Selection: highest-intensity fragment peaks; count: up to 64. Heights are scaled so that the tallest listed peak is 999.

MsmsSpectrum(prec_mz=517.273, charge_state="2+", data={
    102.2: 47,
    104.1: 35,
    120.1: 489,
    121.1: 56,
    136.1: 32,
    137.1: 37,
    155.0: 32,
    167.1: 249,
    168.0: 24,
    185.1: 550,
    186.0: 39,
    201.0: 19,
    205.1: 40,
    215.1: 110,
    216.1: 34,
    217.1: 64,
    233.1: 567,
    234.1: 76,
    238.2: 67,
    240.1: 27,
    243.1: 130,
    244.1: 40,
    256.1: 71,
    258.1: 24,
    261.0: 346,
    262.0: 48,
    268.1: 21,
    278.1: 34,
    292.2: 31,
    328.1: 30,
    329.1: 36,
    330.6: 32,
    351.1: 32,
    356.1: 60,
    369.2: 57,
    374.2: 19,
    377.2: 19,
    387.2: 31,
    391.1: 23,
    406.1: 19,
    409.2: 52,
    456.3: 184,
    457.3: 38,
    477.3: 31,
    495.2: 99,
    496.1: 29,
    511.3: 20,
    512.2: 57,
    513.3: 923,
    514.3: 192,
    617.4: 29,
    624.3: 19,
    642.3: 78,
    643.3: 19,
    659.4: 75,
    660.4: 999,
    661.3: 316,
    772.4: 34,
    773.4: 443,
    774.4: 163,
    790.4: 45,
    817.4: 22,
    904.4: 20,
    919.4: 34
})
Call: EMLFGSLAR[+10.0083]
Confidence: secure
Chemical formula: C39[13C]6H74N8[15N]4O13S | Share of listed intensity explained: 82%
Peak annotations: 660.4 (y6), 513.3 (y5), 233.1 (a2), 185.1 (y1), 120.1 (imm. F), 773.4 (y7), 261.0 (b2), 661.3 (y6 iso1), 167.1 (y1-H2O), 514.3 (y5 iso1), 456.3 (y4), 774.4 (y7 iso1), 243.1 (b2-H2O), 495.2 (y5-H2O), 642.3 (y6-H2O), 256.1 (y2), 238.2 (y2-H2O), 356.1 (b3-H2O), 369.2 (y3), 457.3 (y4 iso1), 104.1 (imm. M), 330.6 (y6²⁺), 351.1 (y3-H2O), 387.2 (y7²⁺), 496.1 (y5-H2O iso1), 904.4 (y8), 374.2 (b3)

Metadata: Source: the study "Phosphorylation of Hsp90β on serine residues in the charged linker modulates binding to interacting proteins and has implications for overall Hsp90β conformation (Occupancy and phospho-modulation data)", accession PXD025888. Species of origin: Homo sapiens. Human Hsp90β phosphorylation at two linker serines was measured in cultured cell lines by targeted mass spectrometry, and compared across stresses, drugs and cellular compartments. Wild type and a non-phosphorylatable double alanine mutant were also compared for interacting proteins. Mass spectrometer used: Orbitrap Fusion. Low-resolution MS/MS; allow 0.5 m/z on fragment masses.